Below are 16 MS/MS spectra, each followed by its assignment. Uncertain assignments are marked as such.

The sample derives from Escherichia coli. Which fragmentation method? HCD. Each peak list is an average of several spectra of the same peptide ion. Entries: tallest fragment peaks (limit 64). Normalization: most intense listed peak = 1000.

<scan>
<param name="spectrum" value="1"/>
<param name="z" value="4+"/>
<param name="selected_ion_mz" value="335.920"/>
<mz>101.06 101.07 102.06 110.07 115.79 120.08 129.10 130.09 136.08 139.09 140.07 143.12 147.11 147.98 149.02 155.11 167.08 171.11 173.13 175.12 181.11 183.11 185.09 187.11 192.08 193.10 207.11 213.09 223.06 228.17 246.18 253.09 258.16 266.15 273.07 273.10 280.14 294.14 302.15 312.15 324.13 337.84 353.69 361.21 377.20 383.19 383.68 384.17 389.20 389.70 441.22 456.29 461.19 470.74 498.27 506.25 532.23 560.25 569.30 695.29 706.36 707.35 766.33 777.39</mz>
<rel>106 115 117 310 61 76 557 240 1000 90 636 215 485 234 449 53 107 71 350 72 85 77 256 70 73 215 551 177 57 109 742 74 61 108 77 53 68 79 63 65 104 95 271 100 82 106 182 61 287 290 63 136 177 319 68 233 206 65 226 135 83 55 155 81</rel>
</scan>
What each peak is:
imm(Y) 136.08
y(2) 246.18
y(1)-H2O 129.10
y(1) 147.11
y(8)^2+ 470.74
imm(H) 110.07
y(7)^2+ isotope 389.70
y(7)^2+ 389.20
y(6)^2+ 353.69
y(1)-NH3 130.09
y(9)^2+ 506.25
y(5) 569.30
int VA-CO 143.12
int HAHD 461.19
b(2)-H2O 213.09
a(1) 102.06
y(2)-H2O 228.17
int AHD 324.13
y(3) 361.21
y(9)^3+ 337.84
y(3)^2+ 181.11
y(6) 706.36
int HD 253.09
int VA 171.11
y(4) 498.27
int AHA 280.14
b(3)-H2O 312.15
Best hit: ETVAYAHAHDVK, probability 99%
Modifications: none; Residues whose order the peaks leave open: E1-V3

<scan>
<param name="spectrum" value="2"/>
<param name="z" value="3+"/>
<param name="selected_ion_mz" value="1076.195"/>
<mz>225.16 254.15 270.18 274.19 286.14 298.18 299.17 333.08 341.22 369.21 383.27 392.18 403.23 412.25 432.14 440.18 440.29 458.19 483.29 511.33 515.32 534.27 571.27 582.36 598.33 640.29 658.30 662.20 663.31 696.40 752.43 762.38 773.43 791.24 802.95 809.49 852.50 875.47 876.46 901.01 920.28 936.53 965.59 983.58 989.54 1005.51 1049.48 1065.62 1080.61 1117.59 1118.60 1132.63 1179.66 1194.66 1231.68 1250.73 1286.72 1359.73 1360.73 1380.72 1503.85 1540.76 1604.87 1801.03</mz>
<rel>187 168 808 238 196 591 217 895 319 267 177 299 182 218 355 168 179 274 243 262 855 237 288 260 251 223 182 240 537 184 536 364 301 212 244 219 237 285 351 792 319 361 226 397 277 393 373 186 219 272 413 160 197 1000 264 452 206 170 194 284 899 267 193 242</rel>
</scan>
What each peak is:
y(10) 1194.66
y(8) 983.58
y(6) 773.43
y(12) 1380.72
y(13) 1540.76
b(6) 598.33
y(8)-H2O^2+ 483.29
b(3) 286.14
Best hit: GDIVNVGGDMATIMAGLAC(cam)GEPNPLGWEILR, probability 60%; another sequence or form, probability 40%

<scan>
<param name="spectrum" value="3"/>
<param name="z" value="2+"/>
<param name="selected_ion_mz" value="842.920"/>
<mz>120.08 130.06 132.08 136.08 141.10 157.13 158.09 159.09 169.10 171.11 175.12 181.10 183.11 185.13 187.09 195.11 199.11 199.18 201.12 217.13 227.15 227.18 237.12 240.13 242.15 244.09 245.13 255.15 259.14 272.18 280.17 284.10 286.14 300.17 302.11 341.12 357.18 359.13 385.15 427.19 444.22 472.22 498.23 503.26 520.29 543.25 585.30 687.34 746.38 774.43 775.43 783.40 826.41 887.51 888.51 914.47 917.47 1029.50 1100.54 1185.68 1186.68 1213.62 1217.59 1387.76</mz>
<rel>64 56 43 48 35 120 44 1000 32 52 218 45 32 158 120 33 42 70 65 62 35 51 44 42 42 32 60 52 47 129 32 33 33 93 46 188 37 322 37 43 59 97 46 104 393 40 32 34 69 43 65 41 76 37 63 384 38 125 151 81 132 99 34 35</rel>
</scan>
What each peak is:
imm(W) 159.09
y(4) 520.29
y(8) 914.47
b(3) 359.13
y(1) 175.12
b(3)-H2O 341.12
int LA 185.13
y(10) 1100.54
int WL-CO 272.18
y(9) 1029.50
int LA-CO 157.13
y(4)-NH3 503.26
y(11) 1213.62
b(4) 472.22
int WL 300.17
y(7)-NH3 826.41
int LL-CO 199.18
y(6) 746.38
imm(F) 120.08
int PF-CO 217.13
int PF 245.13
a(4) 444.22
int LL 227.18
y(2)-NH3 259.14
int DW 302.11
y(1)-NH3 158.09
int AP-CO 141.10
int PP 195.11
int AP 169.10
b(5) 585.30
Best hit: GDWLLADAPPEPFTR, probability 99%
Modifications: none; Residues whose order the peaks leave open: G1-W3, A8-P9, P10-E11, P12-T14

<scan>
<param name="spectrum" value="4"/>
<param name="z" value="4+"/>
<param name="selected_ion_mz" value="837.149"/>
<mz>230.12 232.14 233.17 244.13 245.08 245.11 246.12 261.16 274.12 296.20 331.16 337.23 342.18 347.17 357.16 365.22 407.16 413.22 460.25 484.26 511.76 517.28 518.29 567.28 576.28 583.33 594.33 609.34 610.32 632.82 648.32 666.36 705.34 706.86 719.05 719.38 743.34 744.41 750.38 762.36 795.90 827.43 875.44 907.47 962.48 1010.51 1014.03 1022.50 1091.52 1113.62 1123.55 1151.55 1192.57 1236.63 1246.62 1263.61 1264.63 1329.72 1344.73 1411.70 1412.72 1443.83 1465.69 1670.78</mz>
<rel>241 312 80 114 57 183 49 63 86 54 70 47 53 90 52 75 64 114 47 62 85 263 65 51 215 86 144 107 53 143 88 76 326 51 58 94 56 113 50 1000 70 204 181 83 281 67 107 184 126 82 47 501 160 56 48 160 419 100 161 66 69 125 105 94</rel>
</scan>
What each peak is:
y(8) 762.36
b(9) 1151.55
b(10) 1264.63
y(7) 705.34
y(2) 232.14
y(10) 962.48
y(5) 517.28
b(9)^2+ 576.28
b(8) 1022.50
y(9) 875.44
y(12) 1192.57
y(13) 1263.61
b(10)^2+ 632.82
y(11) 1091.52
int PIW(ox) 413.22
b(6) 744.41
y(14) 1465.69
b(14) 1670.78
y(3) 347.17
y(6) 648.32
int W(ox)A 274.12
b(8)^2+ 511.76
b(7) 907.47
a(2) 233.17
b(11) isotope 1412.72
b(11) 1411.70
y(5) isotope 518.29
int FSGD 407.16
b(2) 261.16
int RTPE 484.26
int DE 245.08
a(10) 1236.63
int W(ox)A-CO 246.12
b(10)-H2O 1246.62
y(4) 460.25
a(9) 1123.55
Best hit: FLRTPEYDELFSGDPIW(ox)ATESIGGMGLDGR, probability 95%
Modifications: oxidation on W17; Residues whose order the peaks leave open: F1-L2, R3-E6, S12-D14, P15-I16, G29-R30

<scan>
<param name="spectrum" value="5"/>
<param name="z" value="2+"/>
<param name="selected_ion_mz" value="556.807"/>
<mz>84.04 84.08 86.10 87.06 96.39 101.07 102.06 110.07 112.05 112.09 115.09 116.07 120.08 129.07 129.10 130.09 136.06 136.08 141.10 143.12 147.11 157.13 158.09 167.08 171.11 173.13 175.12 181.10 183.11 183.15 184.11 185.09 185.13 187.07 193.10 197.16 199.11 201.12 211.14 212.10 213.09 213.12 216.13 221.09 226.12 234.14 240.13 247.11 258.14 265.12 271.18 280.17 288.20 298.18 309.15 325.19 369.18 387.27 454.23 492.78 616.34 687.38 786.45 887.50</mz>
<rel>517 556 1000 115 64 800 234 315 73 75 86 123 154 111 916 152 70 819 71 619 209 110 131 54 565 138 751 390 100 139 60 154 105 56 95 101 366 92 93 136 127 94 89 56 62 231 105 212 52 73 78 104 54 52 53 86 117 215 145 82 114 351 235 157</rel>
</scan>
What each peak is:
imm(L/I) 86.10
a(2) 101.07
y(1) 175.12
y(6) 687.38
y(7) 786.45
y(3) 387.27
y(8) 887.50
y(1)-NH3 158.09
imm(N) 87.06
y(5) 616.34
b(2) 129.07
int PTV-H2O 280.17
y(9)^2+ 492.78
y(2)-NH3 271.18
imm(R-NH3) 112.09
b(3) 226.12
y(2) 288.20
b(4)-H2O 309.15
int PTV 298.18
Best hit: GAPTVANDVLR, probability 99%
Modifications: none; Residues whose order the peaks leave open: G1-A2, N7-D8

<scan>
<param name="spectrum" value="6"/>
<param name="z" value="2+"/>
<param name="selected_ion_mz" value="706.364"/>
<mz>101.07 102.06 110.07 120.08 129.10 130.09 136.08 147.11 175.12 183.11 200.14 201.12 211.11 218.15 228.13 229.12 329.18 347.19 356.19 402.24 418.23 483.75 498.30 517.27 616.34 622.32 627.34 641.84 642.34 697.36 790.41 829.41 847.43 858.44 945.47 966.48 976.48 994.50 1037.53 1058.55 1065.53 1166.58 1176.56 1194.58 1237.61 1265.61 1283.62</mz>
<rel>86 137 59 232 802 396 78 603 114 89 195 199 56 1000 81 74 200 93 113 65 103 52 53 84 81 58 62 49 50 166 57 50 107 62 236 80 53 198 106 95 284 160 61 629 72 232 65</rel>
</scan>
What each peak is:
y(2) 218.15
y(1)-H2O 129.10
b(10) 1194.58
y(1) 147.11
y(1)-NH3 130.09
b(9) 1065.53
imm(F) 120.08
b(11) 1265.61
y(3)-H2O 329.18
a(2) 201.12
b(8) 994.50
y(2)-H2O 200.14
p-H2O^2+ 697.36
y(10)-NH3 1166.58
a(1) 102.06
b(7) 847.43
a(9) 1037.53
y(4) 418.23
y(3) 347.19
imm(Y) 136.08
b(2) 229.12
a(11) 1237.61
b(5) 627.34
b(10)-H2O 1176.56
y(6) 622.32
b(6) 790.41
b(2)-H2O 211.11
b(8)-H2O 976.48
b(4) 498.30
b(7)-H2O 829.41
y(11)^2+ isotope 642.34
y(11)^2+ 641.84
Best hit: EVLREYGFAEAK, probability 99%
Modifications: none; Residues whose order the peaks leave open: L3-R4

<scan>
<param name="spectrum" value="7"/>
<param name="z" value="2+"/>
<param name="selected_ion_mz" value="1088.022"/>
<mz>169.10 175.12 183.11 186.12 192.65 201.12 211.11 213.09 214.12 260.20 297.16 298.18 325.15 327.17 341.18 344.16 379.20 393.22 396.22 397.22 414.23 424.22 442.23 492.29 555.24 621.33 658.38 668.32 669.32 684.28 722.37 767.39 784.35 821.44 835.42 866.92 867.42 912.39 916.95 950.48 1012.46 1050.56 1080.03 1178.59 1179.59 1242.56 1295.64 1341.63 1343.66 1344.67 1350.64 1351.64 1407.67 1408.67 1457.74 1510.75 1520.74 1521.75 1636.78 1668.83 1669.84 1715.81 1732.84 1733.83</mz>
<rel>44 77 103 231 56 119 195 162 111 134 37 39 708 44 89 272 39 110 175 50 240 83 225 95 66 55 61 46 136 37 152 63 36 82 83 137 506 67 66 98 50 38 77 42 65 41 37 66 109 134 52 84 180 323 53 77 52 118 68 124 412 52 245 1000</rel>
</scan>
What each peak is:
y(16) 1732.84
b(2)-H2O 211.11
y(13) 1407.67
y(6) 722.37
y(16)^2+ 866.92
y(13)-CH4SO isotope 1344.67
y(16)-CH4SO 1668.83
a(2) 201.12
y(3) 393.22
y(13)-CH4SO 1343.66
y(8) 950.48
y(4) 492.29
y(12) isotope 1351.64
y(7) 821.44
y(6)-CH4SO 658.38
y(5) 621.33
y(12) 1350.64
y(14) 1520.74
y(16)-NH3 1715.81
y(10) 1178.59
Best hit: EVN(deam)VPDIGGDEVEVTEVM(ox)VK, probability 99%
Modifications: deamidation on N3 and oxidation on M18; Residues whose order the peaks leave open: E1-V4, P5-D6, G9-D10, E11-V12, M18-K20

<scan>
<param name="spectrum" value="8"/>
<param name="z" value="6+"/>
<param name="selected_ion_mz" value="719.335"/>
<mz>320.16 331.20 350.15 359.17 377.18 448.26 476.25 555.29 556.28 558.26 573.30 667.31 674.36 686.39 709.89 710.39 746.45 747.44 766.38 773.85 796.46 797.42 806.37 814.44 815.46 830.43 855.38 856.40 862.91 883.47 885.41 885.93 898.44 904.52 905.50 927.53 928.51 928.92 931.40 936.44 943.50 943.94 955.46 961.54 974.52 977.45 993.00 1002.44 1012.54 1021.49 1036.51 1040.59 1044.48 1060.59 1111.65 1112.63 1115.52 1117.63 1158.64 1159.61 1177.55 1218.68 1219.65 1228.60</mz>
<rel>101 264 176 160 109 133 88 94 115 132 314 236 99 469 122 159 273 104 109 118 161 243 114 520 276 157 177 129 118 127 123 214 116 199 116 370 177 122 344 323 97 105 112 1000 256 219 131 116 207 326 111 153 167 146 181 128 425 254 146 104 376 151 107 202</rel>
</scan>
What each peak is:
y(15)^2+ 977.45
y(13)^2+ 855.38
y(14)^2+ 928.92
y(12)^2+ 773.85
b(17)^2+ 943.94
Best hit: FQAAMLAADDDRHITTEIAN(deam)ATPFYYAEDDHQQYLHK, probability 60%; another sequence or form, probability 40%

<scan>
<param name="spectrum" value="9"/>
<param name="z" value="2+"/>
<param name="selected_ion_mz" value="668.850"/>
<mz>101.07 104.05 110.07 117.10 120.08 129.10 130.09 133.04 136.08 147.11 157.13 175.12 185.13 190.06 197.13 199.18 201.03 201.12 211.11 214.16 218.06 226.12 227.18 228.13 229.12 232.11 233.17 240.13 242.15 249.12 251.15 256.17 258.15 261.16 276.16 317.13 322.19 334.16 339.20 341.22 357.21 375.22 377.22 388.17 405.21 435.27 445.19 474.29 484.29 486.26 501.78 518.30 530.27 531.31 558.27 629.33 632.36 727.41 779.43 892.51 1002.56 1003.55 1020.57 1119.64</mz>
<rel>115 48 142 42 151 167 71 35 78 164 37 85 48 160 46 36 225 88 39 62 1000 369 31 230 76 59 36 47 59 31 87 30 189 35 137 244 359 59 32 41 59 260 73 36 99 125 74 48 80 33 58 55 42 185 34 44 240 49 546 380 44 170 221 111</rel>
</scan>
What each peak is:
b(2) 218.06
y(7) 779.43
y(8) 892.51
y(3) 375.22
b(3) 317.13
y(6) 632.36
int VQ 228.13
y(9) 1020.57
y(2)-H2O 258.15
y(5) 531.31
y(9)-NH3 1003.55
y(1)-H2O 129.10
y(1) 147.11
a(2) 190.06
imm(F) 120.08
y(2) 276.16
imm(Q) 101.07
y(10) 1119.64
int FTGV 405.21
int VE-CO 201.12
int VE 229.12
b(4) 445.19
y(1)-NH3 130.09
int QI-CO 214.16
int QI 242.15
y(3)-H2O 357.21
y(9)-H2O^2+ 501.78
y(4) 474.29
y(9)-H2O 1002.56
int VQI 341.22
int VE-H2O 211.11
int IF-CO 233.17
int C(cam)VQ 388.17
int IF 261.16
imm(C(cam)) 133.04
b(5) 558.27
int FT 249.12
int GVV 256.17
Best hit: GC(cam)VQIFTGVVEK, probability 99%
Modifications: carbamidomethylation on C2; Residues whose order the peaks leave open: G1-C2

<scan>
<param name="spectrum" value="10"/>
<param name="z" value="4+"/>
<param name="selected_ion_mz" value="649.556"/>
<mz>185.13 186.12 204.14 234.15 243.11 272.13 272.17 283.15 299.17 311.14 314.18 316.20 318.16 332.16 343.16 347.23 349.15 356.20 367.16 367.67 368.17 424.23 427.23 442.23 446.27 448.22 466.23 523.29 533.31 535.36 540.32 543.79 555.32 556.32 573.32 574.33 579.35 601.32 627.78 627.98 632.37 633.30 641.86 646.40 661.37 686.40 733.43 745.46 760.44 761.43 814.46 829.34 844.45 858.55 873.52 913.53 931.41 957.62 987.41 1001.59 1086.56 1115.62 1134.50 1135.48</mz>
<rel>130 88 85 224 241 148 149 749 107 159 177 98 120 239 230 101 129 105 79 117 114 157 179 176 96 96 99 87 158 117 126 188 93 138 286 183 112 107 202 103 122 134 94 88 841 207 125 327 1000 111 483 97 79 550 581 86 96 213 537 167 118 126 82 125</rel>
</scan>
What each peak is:
b(6)^2+ 332.16
y(2) 234.15
y(4) 533.31
y(6) 733.43
b(7)^2+ 367.67
y(3) 347.23
y(5) 646.40
Best hit: GFHSPHAPDNHTFSSNESLWISK, probability 90%
Modifications: none; Residues whose order the peaks leave open: G1-H6, P8-E17, S22-K23

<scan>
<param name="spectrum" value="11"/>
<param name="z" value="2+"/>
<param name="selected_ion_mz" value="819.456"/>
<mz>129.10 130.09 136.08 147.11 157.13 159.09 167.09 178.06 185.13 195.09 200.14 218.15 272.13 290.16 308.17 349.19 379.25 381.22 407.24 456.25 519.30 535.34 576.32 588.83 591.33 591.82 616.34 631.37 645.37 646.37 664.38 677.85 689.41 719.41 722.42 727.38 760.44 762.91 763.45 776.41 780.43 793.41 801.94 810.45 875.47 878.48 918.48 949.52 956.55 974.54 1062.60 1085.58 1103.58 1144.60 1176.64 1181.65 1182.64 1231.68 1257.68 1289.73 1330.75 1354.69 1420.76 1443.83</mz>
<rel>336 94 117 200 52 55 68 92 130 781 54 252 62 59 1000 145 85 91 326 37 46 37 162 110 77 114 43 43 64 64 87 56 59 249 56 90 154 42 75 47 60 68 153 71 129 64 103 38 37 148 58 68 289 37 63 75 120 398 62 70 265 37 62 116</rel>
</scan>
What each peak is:
b(3) 308.17
b(2) 195.09
y(12) 1231.68
y(1)-H2O 129.10
b(4) 407.24
y(11) 1103.58
y(13) 1330.75
y(2) 218.15
y(1) 147.11
y(6) 576.32
y(8) 760.44
y(10) 974.54
y(3) 349.19
int AL 185.13
y(9) 875.47
y(14) 1443.83
b(12)^2+ 588.83
y(1)-NH3 130.09
b(6) 664.38
a(4) 379.25
b(7) 763.45
b(13) 1289.73
a(2) 167.09
y(11)-H2O 1085.58
b(6)-H2O 646.37
b(8) 878.48
b(13)^2+ 645.37
b(12) 1176.64
y(7) 689.41
b(3)-H2O 290.16
b(10) 1062.60
y(14)^2+ 722.42
y(2)-H2O 200.14
int AL-CO 157.13
y(5) 519.30
y(12)^2+ 616.34
b(9) 949.52
b(5) 535.34
Best hit: GHLVKEVDALGGLMAK, probability 99%
Modifications: none; Residues whose order the peaks leave open: G1-H2

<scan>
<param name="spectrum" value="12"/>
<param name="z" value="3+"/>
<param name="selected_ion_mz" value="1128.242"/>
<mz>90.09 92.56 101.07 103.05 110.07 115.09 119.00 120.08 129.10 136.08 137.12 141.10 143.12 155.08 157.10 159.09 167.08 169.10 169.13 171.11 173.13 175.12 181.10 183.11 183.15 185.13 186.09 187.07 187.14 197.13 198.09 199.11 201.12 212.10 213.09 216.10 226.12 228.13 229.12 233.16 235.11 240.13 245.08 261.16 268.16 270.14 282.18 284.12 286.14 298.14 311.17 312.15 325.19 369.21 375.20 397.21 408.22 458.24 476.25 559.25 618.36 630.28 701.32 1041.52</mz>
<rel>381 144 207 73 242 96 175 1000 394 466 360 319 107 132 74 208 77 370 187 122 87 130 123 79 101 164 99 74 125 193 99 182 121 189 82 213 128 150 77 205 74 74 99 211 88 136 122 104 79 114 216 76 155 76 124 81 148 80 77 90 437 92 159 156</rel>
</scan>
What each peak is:
imm(F) 120.08
imm(Y) 136.08
y(5) 618.36
y(1)-H2O 129.10
b(2) 261.16
imm(W) 159.09
a(2) 233.16
y(27)^3+ 1041.52
int PLN 325.19
y(3) 408.22
b(3) 375.20
b(4)-H2O 458.24
b(4) 476.25
Best hit: FLNTLYTMGPSPEPN(deam)MTILWSEKLPLNFK, probability 60%; another sequence or form, probability 40%

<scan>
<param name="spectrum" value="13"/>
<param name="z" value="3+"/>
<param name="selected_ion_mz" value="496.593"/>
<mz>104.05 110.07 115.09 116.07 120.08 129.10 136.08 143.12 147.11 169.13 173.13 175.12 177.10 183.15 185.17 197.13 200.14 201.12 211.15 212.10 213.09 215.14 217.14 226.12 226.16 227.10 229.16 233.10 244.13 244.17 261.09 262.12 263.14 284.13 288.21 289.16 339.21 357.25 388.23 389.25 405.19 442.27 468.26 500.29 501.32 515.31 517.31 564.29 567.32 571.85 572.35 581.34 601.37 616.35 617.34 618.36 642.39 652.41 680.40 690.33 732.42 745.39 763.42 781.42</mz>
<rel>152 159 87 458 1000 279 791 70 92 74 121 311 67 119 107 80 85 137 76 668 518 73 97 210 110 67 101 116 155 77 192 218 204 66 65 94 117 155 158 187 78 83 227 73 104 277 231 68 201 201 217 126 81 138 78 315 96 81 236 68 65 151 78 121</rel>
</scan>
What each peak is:
imm(F) 120.08
imm(Y) 136.08
y(5) 618.36
y(1) 175.12
y(4) 517.31
b(2) 262.12
y(3) 389.25
y(6) 781.42
y(6)-H2O 763.42
y(4)-NH3 500.29
b(6)-NH3 690.33
y(2) 288.21
Best hit: FNIQGFYTQTLR, probability 99%
Modifications: none; Residues whose order the peaks leave open: F1-N2, I3-F6

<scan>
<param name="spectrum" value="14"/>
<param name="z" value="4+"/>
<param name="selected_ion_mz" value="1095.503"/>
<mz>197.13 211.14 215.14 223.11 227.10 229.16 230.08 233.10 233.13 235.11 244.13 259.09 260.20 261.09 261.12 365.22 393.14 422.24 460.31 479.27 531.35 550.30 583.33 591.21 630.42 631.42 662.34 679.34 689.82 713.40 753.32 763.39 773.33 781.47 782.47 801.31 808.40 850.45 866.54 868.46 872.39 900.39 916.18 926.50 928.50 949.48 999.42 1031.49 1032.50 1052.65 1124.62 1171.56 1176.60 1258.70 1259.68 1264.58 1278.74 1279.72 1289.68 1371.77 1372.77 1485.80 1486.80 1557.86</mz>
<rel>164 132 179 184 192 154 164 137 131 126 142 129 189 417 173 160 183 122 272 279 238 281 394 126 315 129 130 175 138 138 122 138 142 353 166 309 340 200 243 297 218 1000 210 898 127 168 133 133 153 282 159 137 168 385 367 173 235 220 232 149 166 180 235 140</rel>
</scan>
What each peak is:
b(8) 900.39
y(11) 1258.70
y(11) isotope 1259.68
y(6) 630.42
b(7) 801.31
y(4) 460.31
y(8) 866.54
y(5) 531.35
y(13) isotope 1486.80
a(8) 872.39
y(2) 260.20
int YDN 393.14
y(13) 1485.80
b(12) 1264.58
y(12) isotope 1372.77
int PPGL 365.22
y(18)^2+ 1032.50
y(12) 1371.77
y(20)^2+ 1171.56
y(6) isotope 631.42
a(2) 235.11
Best hit: FDGNTEHVPPGLN(deam)AEELESYN(deam)DYDNANLYNDHVVASLIK, probability 30%; FDGNTEHVPPGLNAEELESYN(deam)DYDNAN(deam)LYNDHVVASLIK, probability 10%; FDGNTEHVPPGLN(deam)AEELESYNDYDNAN(deam)LYNDHVVASLIK, probability 10%; FDGNTEHVPPGLNAEELESYNDYDN(deam)AN(deam)LYNDHVVASLIK, probability 10%; another sequence or form, probability 40%

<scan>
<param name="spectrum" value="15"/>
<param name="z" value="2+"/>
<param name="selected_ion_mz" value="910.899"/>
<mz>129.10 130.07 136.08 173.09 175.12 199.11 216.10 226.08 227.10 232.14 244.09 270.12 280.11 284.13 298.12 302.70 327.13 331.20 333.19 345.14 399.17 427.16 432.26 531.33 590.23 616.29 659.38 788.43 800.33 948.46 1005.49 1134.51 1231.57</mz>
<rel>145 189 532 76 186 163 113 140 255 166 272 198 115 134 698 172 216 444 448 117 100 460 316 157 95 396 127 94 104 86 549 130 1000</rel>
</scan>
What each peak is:
y(11) 1231.57
b(2) 298.12
y(9) 1005.49
imm(Y) 136.08
b(3) 427.16
y(3) 333.19
y(11)^2+ 616.29
y(4) 432.26
int PE 227.10
a(2) 270.12
y(1) 175.12
y(2) 232.14
int PE-CO 199.11
y(5) 531.33
int PEG 284.13
b(2)-H2O 280.11
a(3) 399.17
b(4) 590.23
y(7) 788.43
y(8) 948.46
Best hit: E(pyro)WEYPEGC(cam)EQVVTGR, probability 99%
Modifications: cyclisation to pyroglutamate on E1 and carbamidomethylation on C8; Residues whose order the peaks leave open: E1-W2, P5-E6, E9-Q10

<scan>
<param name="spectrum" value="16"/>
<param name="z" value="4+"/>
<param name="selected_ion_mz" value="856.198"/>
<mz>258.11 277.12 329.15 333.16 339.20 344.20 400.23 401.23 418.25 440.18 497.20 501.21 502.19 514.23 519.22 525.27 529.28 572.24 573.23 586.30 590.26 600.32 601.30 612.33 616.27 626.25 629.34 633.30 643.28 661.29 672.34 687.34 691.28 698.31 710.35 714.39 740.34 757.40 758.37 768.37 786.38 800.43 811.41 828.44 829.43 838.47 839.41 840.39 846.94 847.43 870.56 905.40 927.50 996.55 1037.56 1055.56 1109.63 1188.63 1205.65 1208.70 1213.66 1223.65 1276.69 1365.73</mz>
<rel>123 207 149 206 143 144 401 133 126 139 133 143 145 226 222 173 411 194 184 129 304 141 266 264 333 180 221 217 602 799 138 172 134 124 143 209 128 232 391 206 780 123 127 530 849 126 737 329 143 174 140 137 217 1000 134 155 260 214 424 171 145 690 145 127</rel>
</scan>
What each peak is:
y(11) 1223.65
y(7) 828.44
y(11)-H2O 1205.65
y(3) 400.23
y(11)^2+ 612.33
y(6) 757.40
y(5) 629.34
y(8) 927.50
b(11) 1188.63
b(2) 277.12
y(9) 1055.56
y(12)-H2O 1276.69
int VAAP 339.20
y(9)-H2O 1037.56
b(11)-NH3^2+ 586.30
y(13) 1365.73
y(7)-NH3 811.41
Best hit: FEVGTKPVTQTPQAAVTSN(deam)VAAPAQVAQTQPQR, probability 90%
Modifications: deamidation on N19; Residues whose order the peaks leave open: F1-E2, V3-T11, P12-V20, P23-A24, T29-Q30, P31-R33